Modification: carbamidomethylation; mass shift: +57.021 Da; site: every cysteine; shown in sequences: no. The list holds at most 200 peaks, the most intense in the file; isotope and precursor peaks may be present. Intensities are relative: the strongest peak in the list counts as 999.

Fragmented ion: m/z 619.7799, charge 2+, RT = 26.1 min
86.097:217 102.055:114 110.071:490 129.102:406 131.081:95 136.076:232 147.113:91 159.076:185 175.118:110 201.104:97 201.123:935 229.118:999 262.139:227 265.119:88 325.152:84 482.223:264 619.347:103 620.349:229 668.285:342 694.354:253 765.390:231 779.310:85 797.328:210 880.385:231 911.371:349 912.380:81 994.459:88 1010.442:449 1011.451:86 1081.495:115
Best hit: VEVNEGQ(deam)GYDK
Conf.: 95%
Molecular formula: C52H79N13O22; Monoisotopic mass: 1237.5463 Da; Precursor error: -0.8 ppm; Share of listed intensity explained: 64%; Bond coverage: 7 of 10; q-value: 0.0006; Residues the ladder does not order: V1-E2, G6-Q7, G8-Y9
Marked peaks: y1 at 147.113; y2 at 262.139; y4 at 482.223; y6 at 668.285; y7 at 797.328; y8 at 911.371; y9 at 1010.442; b2 at 229.118; y1-18 at 129.102; a2 at 201.123; imm. E at 102.055; imm. Y at 136.076; y8 iso1 at 912.380; y9 iso1 at 1011.451

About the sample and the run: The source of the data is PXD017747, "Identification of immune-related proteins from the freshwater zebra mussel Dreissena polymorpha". The sample analysed here came from Dreissena polymorpha. Peptides were produced with trypsin as the protease. The measurements were made on Q Exactive HF.